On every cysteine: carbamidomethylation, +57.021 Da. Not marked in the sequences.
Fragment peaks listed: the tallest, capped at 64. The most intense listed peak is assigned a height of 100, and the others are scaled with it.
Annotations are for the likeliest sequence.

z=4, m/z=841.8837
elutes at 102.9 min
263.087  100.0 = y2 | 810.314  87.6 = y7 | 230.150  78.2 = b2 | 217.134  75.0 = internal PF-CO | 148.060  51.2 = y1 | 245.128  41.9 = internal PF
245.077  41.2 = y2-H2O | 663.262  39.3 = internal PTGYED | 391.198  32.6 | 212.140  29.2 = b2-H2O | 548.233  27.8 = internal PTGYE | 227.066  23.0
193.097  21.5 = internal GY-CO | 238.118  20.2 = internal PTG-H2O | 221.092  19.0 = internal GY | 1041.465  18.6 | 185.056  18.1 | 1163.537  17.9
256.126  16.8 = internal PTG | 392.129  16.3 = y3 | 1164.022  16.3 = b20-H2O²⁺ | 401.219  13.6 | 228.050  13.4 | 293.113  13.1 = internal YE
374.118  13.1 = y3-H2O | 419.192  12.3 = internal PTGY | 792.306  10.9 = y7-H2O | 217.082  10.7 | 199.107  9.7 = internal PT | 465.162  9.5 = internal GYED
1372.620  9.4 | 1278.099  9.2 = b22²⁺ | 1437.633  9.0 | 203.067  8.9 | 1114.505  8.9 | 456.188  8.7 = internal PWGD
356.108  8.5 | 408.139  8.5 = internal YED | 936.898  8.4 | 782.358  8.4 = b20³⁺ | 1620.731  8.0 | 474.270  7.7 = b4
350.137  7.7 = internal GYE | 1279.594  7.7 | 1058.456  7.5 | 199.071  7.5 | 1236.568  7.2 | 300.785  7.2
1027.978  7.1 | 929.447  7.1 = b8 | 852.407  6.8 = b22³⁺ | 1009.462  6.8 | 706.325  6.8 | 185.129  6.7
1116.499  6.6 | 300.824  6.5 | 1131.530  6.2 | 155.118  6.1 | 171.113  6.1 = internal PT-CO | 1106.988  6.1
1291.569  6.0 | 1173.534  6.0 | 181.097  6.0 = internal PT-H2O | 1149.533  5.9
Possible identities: {"TKPFPWGDGNHTLFHNPHM(ox)NPLPTGYEDE": "highly likely"}
Molecular formula: C152H210N40O46S
Calculated monoisotopic mass: 3363.5044 Da
Precursor mass error: +0.4 ppm
Bond coverage: 8 of 28
Organism: Rattus norvegicus
Precursor neutral mass: 3363.506 Da

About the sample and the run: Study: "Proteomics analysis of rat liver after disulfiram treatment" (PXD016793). Taxonomy: Rattus norvegicus. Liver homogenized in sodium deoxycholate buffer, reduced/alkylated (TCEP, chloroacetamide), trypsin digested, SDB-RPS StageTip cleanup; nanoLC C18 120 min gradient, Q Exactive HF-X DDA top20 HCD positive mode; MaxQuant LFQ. Conditions of this sample: strain: Sprague-Dawley; material: liver; treatment: none (standard diet alone); dose: 0 mg/kg body weight; medium: standard diet; time: 12 weeks. The protease here was trypsin. The experiment used HCD for fragmentation.